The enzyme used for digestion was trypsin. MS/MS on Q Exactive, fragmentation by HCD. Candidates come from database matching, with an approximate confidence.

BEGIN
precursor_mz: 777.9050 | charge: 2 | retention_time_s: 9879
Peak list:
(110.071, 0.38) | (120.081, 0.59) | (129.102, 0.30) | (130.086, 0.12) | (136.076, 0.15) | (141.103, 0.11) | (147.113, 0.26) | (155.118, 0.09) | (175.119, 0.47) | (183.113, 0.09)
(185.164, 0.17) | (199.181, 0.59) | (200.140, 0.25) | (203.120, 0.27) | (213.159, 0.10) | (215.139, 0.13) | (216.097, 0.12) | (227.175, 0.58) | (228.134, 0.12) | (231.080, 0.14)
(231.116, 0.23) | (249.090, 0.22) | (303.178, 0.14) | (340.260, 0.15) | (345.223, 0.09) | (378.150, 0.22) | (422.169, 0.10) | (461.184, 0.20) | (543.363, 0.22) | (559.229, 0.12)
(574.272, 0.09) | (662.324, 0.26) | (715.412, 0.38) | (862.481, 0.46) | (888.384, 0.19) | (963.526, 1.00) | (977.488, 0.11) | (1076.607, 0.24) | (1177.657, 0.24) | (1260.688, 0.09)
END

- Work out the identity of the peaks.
  175.12 [y1 +R], 345.22 [y3 +AV], 543.36 [y5 +VV], 715.41 [y7 +GD], 862.48 [y8 +F], 963.53 [y9 +T], 1076.61 [y10 +L], 1177.66 [y11 +T], 231.12 [b2 +MV], 378.15 [b3 +M[Oxidation]], 1260.69 [y12-CH4SO], 461.18 [b4-H2O], 574.27 [b5-H2O], 203.12 [a2], 215.14 [int(TL)], 231.08 [int(M[Oxidation]T-H2O)], 249.09 [int(M[Oxidation]T)], 120.08 [F immonium]

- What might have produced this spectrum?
  1) MVM[Oxidation]TLTFGDVVAVR (secure, 98%)

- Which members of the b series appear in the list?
  b2 and b3.

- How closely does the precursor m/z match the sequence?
  The calculated value is m/z 777.9046, and the resulting error is +0.6 ppm.

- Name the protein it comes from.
  Fatty acid binding protein 7 (FABP7, H0ZNK7), residues 114 to 127.

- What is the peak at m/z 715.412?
  The peak at m/z 715.412 comes from y7, that is, the last 7 residues (GDVVAVR), charge 1+.